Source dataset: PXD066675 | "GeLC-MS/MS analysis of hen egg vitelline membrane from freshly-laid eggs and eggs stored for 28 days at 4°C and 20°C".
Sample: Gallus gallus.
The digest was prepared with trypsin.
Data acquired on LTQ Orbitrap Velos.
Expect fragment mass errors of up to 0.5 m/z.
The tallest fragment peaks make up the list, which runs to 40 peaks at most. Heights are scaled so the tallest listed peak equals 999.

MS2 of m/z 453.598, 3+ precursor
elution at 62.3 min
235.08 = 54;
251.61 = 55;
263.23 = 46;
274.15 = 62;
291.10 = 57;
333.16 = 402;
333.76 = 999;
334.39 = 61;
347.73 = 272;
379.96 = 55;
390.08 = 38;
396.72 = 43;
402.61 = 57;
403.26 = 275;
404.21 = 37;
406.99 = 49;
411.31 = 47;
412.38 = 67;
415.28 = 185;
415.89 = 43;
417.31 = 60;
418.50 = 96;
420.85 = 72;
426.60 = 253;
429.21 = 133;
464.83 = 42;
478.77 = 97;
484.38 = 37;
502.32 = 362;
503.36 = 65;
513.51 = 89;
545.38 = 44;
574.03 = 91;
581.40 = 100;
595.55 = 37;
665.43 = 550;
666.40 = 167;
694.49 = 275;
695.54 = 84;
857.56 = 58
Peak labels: 274.15 -> y(2), 333.16 -> y(5) 2+, 347.73 -> b(6) 2+, 403.26 -> y(3), 404.21 -> y(3) isotope, 429.21 -> b(7) 2+ or y(7)-H2O 2+, 478.77 -> b(8) 2+, 502.32 -> y(4), 503.36 -> y(4) isotope, 574.03 -> y(9) 2+, 581.40 -> b(5), 665.43 -> y(5), 666.40 -> y(5) isotope, 694.49 -> b(6), 695.54 -> b(6) isotope, 857.56 -> b(7)
ID: VLRDPIYVEVR
Certainty: firm, 99%
Not ruled out: none
PTMs: none
Elemental formula: C62H103N17O17
Theoretical neutral mass: 1357.7718 Da
Cleavages seen: 6 of 10
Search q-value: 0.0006
Source protein: Zona pellucida glycoprotein 1 (ZP1, A0A8V0Z7G6)
Protein's organism: Gallus gallus
Neutral mass: 1357.772 Da
Stretches of unproven order: V1-L2, R3-P5, V10-R11